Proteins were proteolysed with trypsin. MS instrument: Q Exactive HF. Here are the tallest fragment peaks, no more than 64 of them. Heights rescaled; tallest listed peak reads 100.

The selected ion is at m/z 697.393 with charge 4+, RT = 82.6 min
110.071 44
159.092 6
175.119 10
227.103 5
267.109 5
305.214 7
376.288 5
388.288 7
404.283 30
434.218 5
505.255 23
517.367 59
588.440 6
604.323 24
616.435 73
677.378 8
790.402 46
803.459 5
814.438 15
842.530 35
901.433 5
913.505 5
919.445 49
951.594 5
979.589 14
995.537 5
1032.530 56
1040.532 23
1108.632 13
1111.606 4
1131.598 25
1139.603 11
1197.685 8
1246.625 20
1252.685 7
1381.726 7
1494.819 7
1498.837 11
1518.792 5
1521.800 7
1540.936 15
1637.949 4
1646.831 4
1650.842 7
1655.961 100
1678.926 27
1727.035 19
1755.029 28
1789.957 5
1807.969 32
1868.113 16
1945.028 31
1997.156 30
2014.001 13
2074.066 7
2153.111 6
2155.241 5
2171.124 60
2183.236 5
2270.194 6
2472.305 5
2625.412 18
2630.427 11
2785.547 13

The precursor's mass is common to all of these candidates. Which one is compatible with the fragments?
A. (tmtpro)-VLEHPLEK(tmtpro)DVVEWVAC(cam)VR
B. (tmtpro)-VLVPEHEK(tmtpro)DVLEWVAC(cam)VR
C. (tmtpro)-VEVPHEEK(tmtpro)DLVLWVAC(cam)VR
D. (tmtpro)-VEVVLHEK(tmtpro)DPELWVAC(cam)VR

It is B, (tmtpro)-VLVPEHEK(tmtpro)DVLEWVAC(cam)VR.

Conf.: 99%
Peak labels:
110.07  Imm-H
159.09  Imm-W
175.12  y1
227.10  int(PE)
267.11  int(EH)
305.21  whole tag
376.29  a1
404.28  b1
434.22  y3
505.26  y4
517.37  b2
588.44  a3
604.32  y5
616.44  b3
677.38  int(EK(tmtpro)D)
790.40  y6
814.44  int(HEK(tmtpro)D)
842.53  b5
901.43  y7-H2O
919.45  y7
951.59  a6
979.59  b6
1032.53  y8
1040.53  int(PEHEK(tmtpro)D)
1108.63  b7
1131.60  y9
1246.63  y10
1540.94  b8
1637.95  b9-H2O
1655.96  b9
1678.93  y11
1727.04  a10
1755.03  b10
1789.96  y12-H2O
1807.97  y12
1868.11  b11
1945.03  y13
1997.16  b12
2074.07  y14
2153.11  y15-H2O
2155.24  a13
2171.12  y15
2183.24  b13
2270.19  y16